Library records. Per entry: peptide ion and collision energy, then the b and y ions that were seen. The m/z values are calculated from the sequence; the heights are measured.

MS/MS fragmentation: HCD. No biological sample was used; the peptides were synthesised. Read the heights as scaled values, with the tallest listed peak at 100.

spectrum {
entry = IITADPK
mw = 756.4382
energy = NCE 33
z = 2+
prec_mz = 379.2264
Product m/z  INTENSITY    Ion
======================================
147.113      14.3         y1+
227.175      11.5         b2+
244.166      100.0        y2+
328.223      1.0          b3+
359.193      2.4          y3+
430.230      1.8          y4+
531.277      27.7         y5+
644.361      14.7         y6+
}

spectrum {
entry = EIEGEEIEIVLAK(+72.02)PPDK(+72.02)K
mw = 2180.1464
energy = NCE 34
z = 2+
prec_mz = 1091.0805
Product m/z  INTENSITY    Ion
======================================
147.113      4.1          y1+
243.134      5.7          b2+
347.229      8.4          y2+
372.177      3.5          b3+
429.198      2.5          b4+
558.241      6.5          b5+
559.309      7.9          y4+
656.361      100.0        y5+
687.283      8.7          b6+
800.367      4.3          b7+
856.477      11.9         y6+
927.515      8.1          y7+
929.410      5.8          b8+
1040.599     8.5          y8+
1042.494     3.1          b9+
1139.667     6.5          y9+
1141.562     2.1          b10+
1381.794     3.8          y11+
}

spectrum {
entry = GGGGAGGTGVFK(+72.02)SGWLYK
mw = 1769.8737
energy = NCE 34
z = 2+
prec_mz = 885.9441
Product m/z  INTENSITY    Ion
======================================
115.050      6.1          b2+
147.113      66.3         y1+
172.072      7.8          b3+
229.093      21.4         b4+
300.130      15.9         b5+
310.176      100.0        y2+
357.152      8.0          b6+
414.173      3.2          b7+
423.260      39.9         y3+
572.242      4.7          b9+
609.340      8.0          y4+
666.361      29.5         y5+
753.393      52.2         y6+
953.509      35.7         y7+
1100.578     59.6         y8+
1199.646     14.2         y9+
1256.667     40.2         y10+
1357.715     14.5         y11+
1414.737     16.3         y12+
1471.758     28.1         y13+
}